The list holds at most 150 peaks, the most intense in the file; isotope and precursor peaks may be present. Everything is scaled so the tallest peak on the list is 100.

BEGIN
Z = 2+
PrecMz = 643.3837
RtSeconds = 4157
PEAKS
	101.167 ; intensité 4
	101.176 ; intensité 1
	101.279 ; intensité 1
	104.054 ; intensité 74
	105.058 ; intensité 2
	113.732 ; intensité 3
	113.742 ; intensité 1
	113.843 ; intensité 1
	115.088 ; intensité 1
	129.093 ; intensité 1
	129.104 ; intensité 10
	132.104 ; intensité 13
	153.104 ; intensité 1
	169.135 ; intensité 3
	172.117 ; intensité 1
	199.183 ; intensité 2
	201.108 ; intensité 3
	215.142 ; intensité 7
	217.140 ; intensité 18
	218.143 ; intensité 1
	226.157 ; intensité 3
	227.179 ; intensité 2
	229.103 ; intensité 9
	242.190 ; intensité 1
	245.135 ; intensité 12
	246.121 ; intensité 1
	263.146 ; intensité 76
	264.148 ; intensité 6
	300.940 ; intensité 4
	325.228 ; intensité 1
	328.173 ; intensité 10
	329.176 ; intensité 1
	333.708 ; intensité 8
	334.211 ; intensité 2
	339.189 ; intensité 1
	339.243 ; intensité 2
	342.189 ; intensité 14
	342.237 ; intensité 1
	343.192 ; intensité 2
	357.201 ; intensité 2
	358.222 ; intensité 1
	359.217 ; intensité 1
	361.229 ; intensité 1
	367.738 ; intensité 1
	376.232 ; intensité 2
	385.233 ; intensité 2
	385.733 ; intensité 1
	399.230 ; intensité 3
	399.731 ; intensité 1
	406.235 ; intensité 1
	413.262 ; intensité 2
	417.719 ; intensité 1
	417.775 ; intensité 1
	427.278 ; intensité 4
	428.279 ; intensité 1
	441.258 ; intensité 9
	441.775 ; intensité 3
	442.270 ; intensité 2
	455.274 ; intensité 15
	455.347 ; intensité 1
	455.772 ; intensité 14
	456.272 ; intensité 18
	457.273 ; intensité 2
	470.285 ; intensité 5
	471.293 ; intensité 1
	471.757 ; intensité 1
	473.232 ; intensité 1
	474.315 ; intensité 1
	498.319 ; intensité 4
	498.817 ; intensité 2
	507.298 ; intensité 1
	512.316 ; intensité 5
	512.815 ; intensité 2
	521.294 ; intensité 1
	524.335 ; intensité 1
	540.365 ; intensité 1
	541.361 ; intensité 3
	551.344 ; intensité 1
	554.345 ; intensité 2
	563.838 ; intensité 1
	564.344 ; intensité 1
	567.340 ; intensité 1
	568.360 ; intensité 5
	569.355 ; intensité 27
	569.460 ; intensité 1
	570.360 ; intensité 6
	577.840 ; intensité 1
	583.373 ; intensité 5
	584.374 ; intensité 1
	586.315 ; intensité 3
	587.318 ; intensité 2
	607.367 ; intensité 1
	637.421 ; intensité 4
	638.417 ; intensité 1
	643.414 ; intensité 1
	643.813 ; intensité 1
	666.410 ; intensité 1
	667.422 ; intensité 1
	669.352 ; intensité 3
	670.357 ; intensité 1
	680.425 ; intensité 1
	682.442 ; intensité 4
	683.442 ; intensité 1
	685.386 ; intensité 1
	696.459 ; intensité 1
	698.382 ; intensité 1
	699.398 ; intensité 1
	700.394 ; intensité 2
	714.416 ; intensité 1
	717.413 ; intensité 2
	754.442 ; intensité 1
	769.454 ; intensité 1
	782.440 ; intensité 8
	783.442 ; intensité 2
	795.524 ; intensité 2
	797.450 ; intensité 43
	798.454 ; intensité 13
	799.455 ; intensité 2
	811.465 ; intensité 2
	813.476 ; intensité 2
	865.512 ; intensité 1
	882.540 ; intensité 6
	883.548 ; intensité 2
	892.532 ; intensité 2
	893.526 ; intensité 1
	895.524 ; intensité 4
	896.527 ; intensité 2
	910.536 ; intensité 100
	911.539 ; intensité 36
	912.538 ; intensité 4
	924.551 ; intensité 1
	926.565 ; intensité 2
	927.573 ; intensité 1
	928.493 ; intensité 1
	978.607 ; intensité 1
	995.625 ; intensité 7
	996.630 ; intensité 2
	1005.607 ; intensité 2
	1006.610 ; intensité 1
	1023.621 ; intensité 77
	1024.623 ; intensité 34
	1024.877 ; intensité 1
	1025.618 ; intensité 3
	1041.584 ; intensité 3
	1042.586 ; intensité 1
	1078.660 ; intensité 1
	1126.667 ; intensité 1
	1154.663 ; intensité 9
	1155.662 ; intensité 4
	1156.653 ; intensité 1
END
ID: KPMVLPMLIMI - 99%
PTMs: none
Formula: C60H108N12O12S3
Backbone bonds with an ion: 9 of 10
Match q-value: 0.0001
Observed mass: 1284.753 Da
Order not shown by the fragments: K1-P2
Marked peaks: 104.054 = immonium M, 105.058 = immonium M 13C, 132.104 = y(1), 199.183 = int. LI-CO, 201.108 = int. PM-CO, 226.157 = b(2), 227.179 = int. LI, 229.103 = int. PM, 245.135 = y(2)-H2O, 263.146 = y(2), 264.148 = y(2) 13C, 328.173 = int. PMV, 329.176 = int. PMV 13C, 333.708 = b(6)++, 334.211 = b(6)++ 13C, 339.189 = b(3)-H2O, 342.189 = int. LPM, 343.192 = int. LPM 13C, 357.201 = b(3), 358.222 = y(3)-H2O, 376.232 = y(3), 399.230 = b(7)++, 399.731 = b(7)++ 13C, 441.258 = int. PMVL, 455.274 = int. LPML, 456.272 = b(4), 457.273 = b(4) 13C, 512.316 = b(9)++, 512.815 = b(9)++ 13C, 541.361 = a(5), 551.344 = b(5)-H2O, 569.355 = b(5), 570.360 = b(5) 13C, 577.840 = b(10)++, 586.315 = int. PMLIM, 587.318 = int. PMLIM 13C, 638.417 = a(6), 666.410 = b(6), 669.352 = int. PMVLPM, 670.357 = int. PMVLPM 13C, 717.413 = y(6), 769.454 = a(7), 797.450 = b(7), 798.454 = b(7) 13C, 799.455 = b(7) 13C2, 882.540 = a(8), 883.548 = a(8) 13C, 892.532 = b(8)-H2O, 910.536 = b(8), 911.539 = b(8) 13C, 912.538 = b(8) 13C2, 995.625 = a(9), 996.630 = a(9) 13C, 1005.607 = b(9)-H2O, 1006.610 = b(9)-H2O 13C, 1023.621 = b(9), 1024.623 = b(9) 13C, 1025.618 = b(9) 13C2, 1126.667 = a(10), 1154.663 = b(10), 1155.662 = b(10) 13C

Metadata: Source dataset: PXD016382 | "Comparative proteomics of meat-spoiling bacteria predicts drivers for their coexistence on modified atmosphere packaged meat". Recorded for this sample: material: bacterial cells; medium: meat simulation medium; time: exponential growth phase. Enzymatic digestion was performed using trypsin. Note that the data were acquired on Q Exactive HF-X with HCD fragmentation.